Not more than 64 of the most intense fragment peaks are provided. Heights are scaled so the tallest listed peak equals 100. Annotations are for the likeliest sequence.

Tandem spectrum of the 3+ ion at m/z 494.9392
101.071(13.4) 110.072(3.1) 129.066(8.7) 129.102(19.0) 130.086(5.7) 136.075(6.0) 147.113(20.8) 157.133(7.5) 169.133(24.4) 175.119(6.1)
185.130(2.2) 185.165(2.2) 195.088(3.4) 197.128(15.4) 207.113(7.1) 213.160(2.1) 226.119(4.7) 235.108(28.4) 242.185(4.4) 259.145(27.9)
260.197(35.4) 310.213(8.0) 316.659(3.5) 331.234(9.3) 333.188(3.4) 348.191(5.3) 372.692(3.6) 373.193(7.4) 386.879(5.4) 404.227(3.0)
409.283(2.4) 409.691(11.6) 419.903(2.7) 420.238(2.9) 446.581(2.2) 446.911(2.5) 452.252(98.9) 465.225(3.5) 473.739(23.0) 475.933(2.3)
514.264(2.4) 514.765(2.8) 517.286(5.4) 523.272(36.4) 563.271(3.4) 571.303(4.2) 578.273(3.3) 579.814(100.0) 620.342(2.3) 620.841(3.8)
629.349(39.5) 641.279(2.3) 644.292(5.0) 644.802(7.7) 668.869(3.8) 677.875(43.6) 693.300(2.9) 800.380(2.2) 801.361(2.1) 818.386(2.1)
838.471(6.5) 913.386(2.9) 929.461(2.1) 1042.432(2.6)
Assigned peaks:
a2+	101.071
b2+	129.066
int(PV-CO)	169.133
y1+	175.119
int(VL-CO)	185.165
int(PV)	197.128
int(VL)	213.160
b3+	226.119
y4++	259.145
int(PVL)	310.213
y5++	316.659
int(PVLV)	409.283
y7++	409.691
y11+++	419.903
y11+++ M+1	420.238
y12+++	452.252
y8-NH3++	465.225
y8++	473.739
y13+++	475.933
y9-H2O++	514.264
y9-NH3++	514.765
y4+	517.286
y9++	523.272
y10-NH3++	571.303
y10++	579.814
y11-H2O++	620.342
y11-NH3++	620.841
y11++	629.349
y12-H2O++	668.869
y12++	677.875
Leading candidate: GAPVLVKGEDGRER
Reliability: 99%
Theoretical neutral mass: 1481.7950 Da
Intensity explained: 69%
Bond coverage: 10 of 13
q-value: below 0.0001
From protein: NADH-quinone oxidoreductase subunit I (nuoI, B2ULY5)
Location: 73-86

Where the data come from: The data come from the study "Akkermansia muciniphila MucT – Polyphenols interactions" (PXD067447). The sample is from Akkermansia muciniphila ATCC BAA-835. For digestion, trypsin was used. Fragment spectra were generated by HCD and measured on Orbitrap Exploris 480.